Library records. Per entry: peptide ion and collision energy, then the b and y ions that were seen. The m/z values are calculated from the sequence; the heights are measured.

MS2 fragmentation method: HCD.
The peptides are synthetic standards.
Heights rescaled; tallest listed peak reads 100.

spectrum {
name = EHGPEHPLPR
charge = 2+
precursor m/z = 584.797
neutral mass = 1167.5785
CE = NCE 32
(902.484 m/z, 100)[y8]  (897.421 m/z, 3)[b8]  (845.463 m/z, 36)[y7]  (748.410 m/z, 3)[y6]  (687.284 m/z, 8)[b6]
(619.367 m/z, 29)[y5]  (550.226 m/z, 4)[b5]  (520.275 m/z, 42)[y9++]  (482.309 m/z, 55)[y4]  (451.746 m/z, 32)[y8++]
(423.235 m/z, 6)[y7++]  (421.183 m/z, 5)[b4]  (385.256 m/z, 2)[y3]  (324.130 m/z, 20)[b3]  (310.187 m/z, 2)[y5++]
(272.172 m/z, 19)[y2]  (267.109 m/z, 58)[b2]  (175.119 m/z, 4)[y1]
}

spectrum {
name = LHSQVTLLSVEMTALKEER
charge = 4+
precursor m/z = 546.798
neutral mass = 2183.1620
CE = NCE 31
(1292.651 m/z, 3)[y11]  (1205.620 m/z, 2)[y10]  (1106.551 m/z, 17)[y9]  (977.508 m/z, 17)[y8]  (892.525 m/z, 2)[b8]
(846.468 m/z, 25)[y7]  (810.437 m/z, 3)[y14++]  (779.441 m/z, 30)[b7]  (759.913 m/z, 10)[y13++]  (745.420 m/z, 18)[y6]
(703.371 m/z, 38)[y12++]  (674.383 m/z, 14)[y5]  (666.357 m/z, 22)[b6]  (646.829 m/z, 100)[y11++]  (645.347 m/z, 1)[y17+++]
(603.313 m/z, 33)[y10++]  (565.309 m/z, 19)[b5]  (561.299 m/z, 16)[y4]  (553.779 m/z, 39)[y9++]  (489.258 m/z, 17)[y8++]
(466.241 m/z, 16)[b4]  (446.766 m/z, 1)[b8++]  (433.204 m/z, 8)[y3]  (423.738 m/z, 9)[y7++]  (390.224 m/z, 4)[b7++]
(373.214 m/z, 3)[y6++]  (338.182 m/z, 3)[b3]  (333.682 m/z, 14)[b6++]  (304.162 m/z, 17)[y2]  (251.150 m/z, 15)[b2]
(233.624 m/z, 1)[b4++]  (175.119 m/z, 9)[y1]
}

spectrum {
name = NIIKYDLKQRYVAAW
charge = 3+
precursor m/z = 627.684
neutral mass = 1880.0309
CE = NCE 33
(1412.732 m/z, 4)[y11]  (1249.669 m/z, 3)[y10]  (1134.642 m/z, 3)[y9]  (1021.558 m/z, 4)[y8]  (893.463 m/z, 11)[y7]
(838.978 m/z, 16)[b14++]  (827.459 m/z, 22)[y13++]  (803.459 m/z, 17)[b13++]  (770.917 m/z, 16)[y12++]  (767.941 m/z, 11)[b12++]
(765.404 m/z, 12)[y6]  (747.404 m/z, 16)[b6]  (718.406 m/z, 8)[b11++]  (706.870 m/z, 6)[y11++]  (636.875 m/z, 5)[b10++]
(632.377 m/z, 5)[b5]  (625.338 m/z, 2)[y10++]  (567.825 m/z, 7)[y9++]  (511.283 m/z, 4)[y8++]  (469.313 m/z, 1)[b4]
(347.171 m/z, 2)[y3]  (341.218 m/z, 21)[b3]  (276.134 m/z, 36)[y2]  (228.134 m/z, 88)[b2]  (205.097 m/z, 100)[y1]
}

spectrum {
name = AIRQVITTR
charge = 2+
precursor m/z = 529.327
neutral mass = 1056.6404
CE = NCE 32
(883.536 m/z, 14)[b8]  (782.488 m/z, 17)[b7]  (717.425 m/z, 63)[y6]  (681.441 m/z, 42)[b6]  (589.367 m/z, 17)[y5]
(568.357 m/z, 17)[b5]  (490.298 m/z, 25)[y4]  (437.267 m/z, 13)[y7++]  (341.230 m/z, 31)[b3]  (341.224 m/z, 31)[b6++]
(185.128 m/z, 9)[b2]  (175.119 m/z, 100)[y1]
}

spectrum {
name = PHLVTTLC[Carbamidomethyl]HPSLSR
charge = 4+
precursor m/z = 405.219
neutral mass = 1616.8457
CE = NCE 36
(856.409 m/z, 12)[y7]  (696.379 m/z, 19)[y6]  (559.320 m/z, 100)[y5]  (485.250 m/z, 2)[y8++]  (462.267 m/z, 19)[y4]
(447.271 m/z, 8)[b4]  (428.708 m/z, 6)[y7++]  (375.235 m/z, 4)[y3]  (348.693 m/z, 7)[y6++]  (348.203 m/z, 25)[b3]
(280.164 m/z, 12)[y5++]  (274.663 m/z, 1)[b5++]  (262.151 m/z, 6)[y2]  (235.119 m/z, 98)[b2]  (175.119 m/z, 15)[y1]
}

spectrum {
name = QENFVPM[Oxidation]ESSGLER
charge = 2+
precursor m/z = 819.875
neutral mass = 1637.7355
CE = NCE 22
(1464.631 m/z, 1)[b13]  (1381.642 m/z, 4)[y12]  (1267.599 m/z, 3)[y11]  (1120.530 m/z, 9)[y10]  (1021.462 m/z, 100)[y9]
(991.419 m/z, 1)[b8]  (924.409 m/z, 1)[y8]  (777.374 m/z, 1)[y7]  (755.846 m/z, 1)[y13++]  (691.324 m/z, 2)[y12++]
(648.331 m/z, 2)[y6]  (634.303 m/z, 1)[y11++]  (618.288 m/z, 27)[b5]  (561.299 m/z, 1)[y5]  (560.769 m/z, 2)[y10++]
(519.220 m/z, 10)[b4]  (511.235 m/z, 9)[y9++]  (474.267 m/z, 1)[y4]  (372.151 m/z, 3)[b3]  (304.162 m/z, 1)[y2]
(258.108 m/z, 5)[b2]  (175.119 m/z, 1)[y1]
}

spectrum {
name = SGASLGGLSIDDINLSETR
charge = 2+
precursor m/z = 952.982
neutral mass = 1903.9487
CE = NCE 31
(1602.833 m/z, 6)[y15]  (1489.749 m/z, 75)[y14]  (1432.728 m/z, 30)[y13]  (1375.706 m/z, 20)[y12]  (1262.622 m/z, 100)[y11]
(1175.590 m/z, 35)[y10]  (1062.506 m/z, 61)[y9]  (947.479 m/z, 28)[y8]  (832.452 m/z, 26)[y7]  (745.378 m/z, 3)[y14++]
(730.373 m/z, 4)[b9]  (719.368 m/z, 30)[y6]  (643.341 m/z, 12)[b8]  (605.325 m/z, 14)[y5]  (530.257 m/z, 11)[b7]
(492.241 m/z, 30)[y4]  (473.235 m/z, 4)[b6]  (416.214 m/z, 8)[b5]  (405.209 m/z, 6)[y3]  (303.130 m/z, 23)[b4]
(276.167 m/z, 20)[y2]  (216.098 m/z, 17)[b3]  (175.119 m/z, 11)[y1]  (145.061 m/z, 8)[b2]
}

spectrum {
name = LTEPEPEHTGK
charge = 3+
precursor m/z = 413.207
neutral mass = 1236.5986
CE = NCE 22
(894.432 m/z, 14)[y8]  (668.336 m/z, 30)[y6]  (570.277 m/z, 3)[b5]  (562.765 m/z, 26)[y10++]  (512.241 m/z, 16)[y9++]
(447.719 m/z, 100)[y8++]  (442.241 m/z, 4)[y4]  (399.193 m/z, 2)[y7++]  (334.672 m/z, 16)[y6++]  (305.182 m/z, 3)[y3]
(215.139 m/z, 27)[b2]  (204.134 m/z, 2)[y2]  (147.113 m/z, 2)[y1]
}

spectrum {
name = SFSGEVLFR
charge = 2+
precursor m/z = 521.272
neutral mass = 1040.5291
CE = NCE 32
(954.504 m/z, 1)[y8]  (807.436 m/z, 100)[y7]  (720.404 m/z, 25)[y6]  (663.382 m/z, 6)[y5]  (534.340 m/z, 14)[y4]
(508.204 m/z, 1)[b5]  (435.271 m/z, 10)[y3]  (322.187 m/z, 6)[y2]  (322.140 m/z, 2)[b3]  (235.108 m/z, 19)[b2]
(175.119 m/z, 5)[y1]
}

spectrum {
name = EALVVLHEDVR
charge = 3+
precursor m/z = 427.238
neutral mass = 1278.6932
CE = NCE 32
(966.537 m/z, 2)[y8]  (867.468 m/z, 15)[y7]  (768.400 m/z, 32)[y6]  (655.316 m/z, 54)[y5]  (575.833 m/z, 1)[y10++]
(540.314 m/z, 2)[y9++]  (518.257 m/z, 30)[y4]  (483.772 m/z, 18)[y8++]  (434.238 m/z, 34)[y7++]  (389.214 m/z, 8)[y3]
(384.704 m/z, 41)[y6++]  (328.162 m/z, 83)[y5++]  (314.171 m/z, 1)[b3]  (274.187 m/z, 100)[y2]  (201.087 m/z, 5)[b2]
(175.119 m/z, 10)[y1]
}

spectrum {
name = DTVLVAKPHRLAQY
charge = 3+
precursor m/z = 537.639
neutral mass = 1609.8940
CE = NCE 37
(1182.674 m/z, 2)[y10]  (1083.606 m/z, 13)[y9]  (1012.569 m/z, 6)[y8]  (884.474 m/z, 100)[y7]  (787.421 m/z, 8)[y6]
(697.917 m/z, 5)[y12++]  (650.362 m/z, 6)[y5]  (648.383 m/z, 15)[y11++]  (591.841 m/z, 14)[y10++]  (559.327 m/z, 1)[b10++]
(542.307 m/z, 8)[y9++]  (528.303 m/z, 1)[b5]  (506.788 m/z, 11)[y8++]  (442.741 m/z, 16)[y7++]  (429.234 m/z, 2)[b4]
(394.214 m/z, 2)[y6++]  (381.177 m/z, 1)[y3]  (316.150 m/z, 7)[b3]  (310.140 m/z, 2)[y2]  (217.082 m/z, 27)[b2]
(182.081 m/z, 6)[y1]
}